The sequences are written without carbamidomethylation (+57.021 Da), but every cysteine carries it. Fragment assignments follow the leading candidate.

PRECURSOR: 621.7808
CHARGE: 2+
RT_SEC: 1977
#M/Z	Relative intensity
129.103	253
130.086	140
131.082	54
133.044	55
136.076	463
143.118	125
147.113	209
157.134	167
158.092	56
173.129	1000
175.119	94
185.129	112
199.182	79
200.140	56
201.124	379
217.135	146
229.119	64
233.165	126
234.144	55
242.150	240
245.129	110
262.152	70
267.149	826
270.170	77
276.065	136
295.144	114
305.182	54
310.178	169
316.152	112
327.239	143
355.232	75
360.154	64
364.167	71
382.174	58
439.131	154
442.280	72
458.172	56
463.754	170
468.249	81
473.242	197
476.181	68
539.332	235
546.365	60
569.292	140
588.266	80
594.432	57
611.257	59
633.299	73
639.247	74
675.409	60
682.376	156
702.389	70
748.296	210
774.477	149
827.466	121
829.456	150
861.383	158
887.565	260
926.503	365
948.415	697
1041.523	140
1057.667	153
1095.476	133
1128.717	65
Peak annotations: y1 at 147.113, y2 at 310.178, y3 at 473.242, y4 at 588.266, y5 at 748.296, y6 at 861.383, y7 at 948.415, y8 at 1095.476, b2 at 295.144, b3 at 382.174, y1-H2O at 129.103, y1-NH3 at 130.086, b3-H2O at 364.167, a2 at 267.149, int(CDY) at 439.131, int(SLCD) at 476.181, immonium C(cam) at 133.044, immonium Y at 136.076
Peptide: FFSLCDYYK
Est. probability: 99%
Modified residues: only the fixed ones; Molecular formula: C60H79N11O16S; Monoisotopic mass: 1241.5427 Da; Precursor mass error: +3.5 ppm; Intensity explained: 39%; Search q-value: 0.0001; Neutral mass: 1241.547 Da

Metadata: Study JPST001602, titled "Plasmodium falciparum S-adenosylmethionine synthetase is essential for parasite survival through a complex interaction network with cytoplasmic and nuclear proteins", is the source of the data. The sample: organism: Plasmodium falciparum; strain: NF54; extract: streptavidin pull-down of biotinylated proteins; method: nanoLC-MS/MS Orbitrap Exploris 480 DDA positive mode. Digestion was done with trypsin. The spectra were recorded with HCD fragmentation.